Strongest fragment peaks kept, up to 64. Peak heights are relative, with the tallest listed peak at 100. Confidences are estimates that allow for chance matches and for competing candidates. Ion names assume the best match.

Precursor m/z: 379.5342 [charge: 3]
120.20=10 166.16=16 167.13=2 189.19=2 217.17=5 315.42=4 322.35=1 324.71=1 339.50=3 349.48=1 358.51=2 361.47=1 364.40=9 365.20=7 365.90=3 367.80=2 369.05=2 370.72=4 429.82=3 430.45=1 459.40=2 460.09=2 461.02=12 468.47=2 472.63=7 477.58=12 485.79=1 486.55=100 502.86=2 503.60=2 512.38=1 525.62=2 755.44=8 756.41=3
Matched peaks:
166.16,y1
339.50,y5^2
461.02,y7^2
525.62,y8^2
217.17,b2
460.09,b4
429.82,b7^2
486.55,b8^2
477.58,b8-H2O^2
189.19,a2
120.20,imm(F)
Peptide: SEKDLRELF
P(correct): 99%
Modified residues: none | Elemental formula: C50H81N13O17 | Calculated mass: 1135.5873 Da | Precursor mass error: -5.8 ppm | Intensity explained: 71% | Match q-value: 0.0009 | Species: Homo sapiens | Residues whose order the peaks leave open: K3-D4, L5-E7

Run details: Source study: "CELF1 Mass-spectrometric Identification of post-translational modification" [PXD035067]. Material from Homo sapiens was analysed. Experimental condition: strain: MCF-10A; material: cells, GFP-CELF1 immunoprecipitate gel band; genotype: overexpression of GFP-tagged wild-type CELF1; extract: chymotrypsin digest. Protease used: chymotrypsin. Acquired on Orbitrap Fusion Lumos with CID. Fragments were measured at unit resolution, so match them within 0.5 m/z.